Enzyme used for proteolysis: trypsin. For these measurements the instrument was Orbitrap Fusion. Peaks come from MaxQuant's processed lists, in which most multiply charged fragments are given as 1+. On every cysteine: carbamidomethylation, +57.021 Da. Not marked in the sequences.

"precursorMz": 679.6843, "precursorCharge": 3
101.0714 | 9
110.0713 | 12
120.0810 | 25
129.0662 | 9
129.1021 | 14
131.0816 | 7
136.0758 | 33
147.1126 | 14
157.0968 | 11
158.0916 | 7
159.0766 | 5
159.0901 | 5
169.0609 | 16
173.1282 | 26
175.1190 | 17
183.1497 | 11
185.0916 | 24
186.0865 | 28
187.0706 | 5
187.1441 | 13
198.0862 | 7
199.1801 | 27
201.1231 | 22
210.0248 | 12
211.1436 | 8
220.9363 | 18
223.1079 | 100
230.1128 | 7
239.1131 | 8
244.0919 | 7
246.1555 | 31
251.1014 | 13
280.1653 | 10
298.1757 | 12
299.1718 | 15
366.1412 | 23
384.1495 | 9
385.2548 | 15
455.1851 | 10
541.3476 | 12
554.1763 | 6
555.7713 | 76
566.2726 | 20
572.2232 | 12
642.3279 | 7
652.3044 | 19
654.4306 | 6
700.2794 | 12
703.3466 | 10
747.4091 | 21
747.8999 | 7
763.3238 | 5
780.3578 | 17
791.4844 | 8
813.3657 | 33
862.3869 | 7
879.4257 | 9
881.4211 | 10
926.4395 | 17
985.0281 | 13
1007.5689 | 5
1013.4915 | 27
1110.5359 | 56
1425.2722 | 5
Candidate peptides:
- EGGTGAAPLEFTDHIGVPLR, 90%
Theoretical neutral mass: 2036.0327 Da
Cleavages seen: 9 of 19
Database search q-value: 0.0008
Neutral mass: 2036.031 Da
Order taken from the database: E1-G2, T4-A7, P8-F11, T12-D13, G16-V17, P18-L19
Annotation: {"120.0810": "immonium F", "747.4091": "y13^2", "175.1190": "y1", "169.0609": "b2-H2O", "385.2548": "y3", "541.3476": "y5", "110.0713": "immonium H", "455.1851": "b6-H2O", "384.1495": "b5-H2O", "791.4844": "y7", "244.0919": "b3", "158.0916": "y1-NH3", "654.4306": "y6", "159.0766": "a2", "1007.5689": "y9", "187.0706": "b2"}